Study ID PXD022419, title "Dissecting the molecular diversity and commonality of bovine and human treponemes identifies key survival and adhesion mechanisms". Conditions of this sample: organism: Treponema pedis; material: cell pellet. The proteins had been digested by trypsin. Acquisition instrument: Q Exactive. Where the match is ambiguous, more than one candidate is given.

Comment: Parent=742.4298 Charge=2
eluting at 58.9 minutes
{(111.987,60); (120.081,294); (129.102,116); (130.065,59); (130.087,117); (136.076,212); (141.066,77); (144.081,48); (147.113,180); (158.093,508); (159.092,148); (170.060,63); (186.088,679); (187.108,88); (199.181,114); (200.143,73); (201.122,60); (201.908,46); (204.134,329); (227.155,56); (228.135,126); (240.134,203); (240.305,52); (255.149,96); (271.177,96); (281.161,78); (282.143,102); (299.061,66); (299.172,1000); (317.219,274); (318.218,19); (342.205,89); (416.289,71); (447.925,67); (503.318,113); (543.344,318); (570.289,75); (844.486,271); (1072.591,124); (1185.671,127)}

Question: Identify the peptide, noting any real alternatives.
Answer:
  NALIDLGGNISVIGK - secure

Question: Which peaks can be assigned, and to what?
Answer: 129.10 y1-18, 130.09 y1-17, 147.11 y1, 158.09 a2, 186.09 b2, 187.11 y2-17, 201.12 int. IS, 204.13 y2, 228.14 int. NI, 271.18 a3, 281.16 b3-18, 282.14 b3-17, 299.17 b3, 317.22 y3, 342.21 int. LID, 416.29 y4, 503.32 y5, 844.49 y9, 1072.59 y11, 1185.67 y12